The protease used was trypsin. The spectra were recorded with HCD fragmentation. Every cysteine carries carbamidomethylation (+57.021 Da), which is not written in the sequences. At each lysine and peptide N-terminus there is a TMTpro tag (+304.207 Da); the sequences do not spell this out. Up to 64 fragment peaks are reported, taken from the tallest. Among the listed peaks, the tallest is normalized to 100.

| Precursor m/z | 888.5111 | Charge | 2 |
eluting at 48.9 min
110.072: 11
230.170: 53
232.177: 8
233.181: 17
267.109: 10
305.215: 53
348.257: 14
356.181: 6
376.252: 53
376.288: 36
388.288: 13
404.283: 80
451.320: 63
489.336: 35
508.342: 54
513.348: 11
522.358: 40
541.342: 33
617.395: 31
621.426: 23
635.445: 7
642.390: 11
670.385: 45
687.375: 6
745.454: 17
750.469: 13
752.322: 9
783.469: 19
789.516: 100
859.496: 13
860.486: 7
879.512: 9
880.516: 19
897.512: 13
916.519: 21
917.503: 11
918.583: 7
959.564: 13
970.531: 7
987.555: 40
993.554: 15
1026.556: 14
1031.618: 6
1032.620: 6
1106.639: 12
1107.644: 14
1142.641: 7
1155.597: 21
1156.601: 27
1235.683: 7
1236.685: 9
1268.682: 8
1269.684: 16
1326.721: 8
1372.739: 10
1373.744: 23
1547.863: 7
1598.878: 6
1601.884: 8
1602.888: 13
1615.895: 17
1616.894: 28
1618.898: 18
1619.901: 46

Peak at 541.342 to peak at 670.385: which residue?
The step is 129.043; glutamate (E) has residue mass 129.043 and matches it.

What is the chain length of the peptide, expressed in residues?
Its length is 10 residues.

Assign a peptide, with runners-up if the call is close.
VHELNEEIGK (very strong)

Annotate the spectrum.
ion	m/z
b1	404.28
y1	451.32
y2	508.34
tag ion	305.22
b3	670.39
a1	376.29
b2	541.34
b7 isotope	1156.60
y3	621.43
b7	1155.60
b4	783.47
y6	993.55
y7 isotope	1107.64
b6	1026.56
y4	750.47
b5	897.51
y7	1106.64
a3	642.39
H immonium	110.07
a2	513.35
y9	1372.74
y5	879.51
y8 isotope	1236.69
b8	1268.68
y8	1235.68
Probably co-isolated: ALQQNGAPGIAK (2+, m/z 888.54): b2 489.34, y2 522.36, b3 617.40, y3 635.45, b4 745.45, y5 789.52, b5 859.50, b6 916.52, b7 987.56, y8 1031.62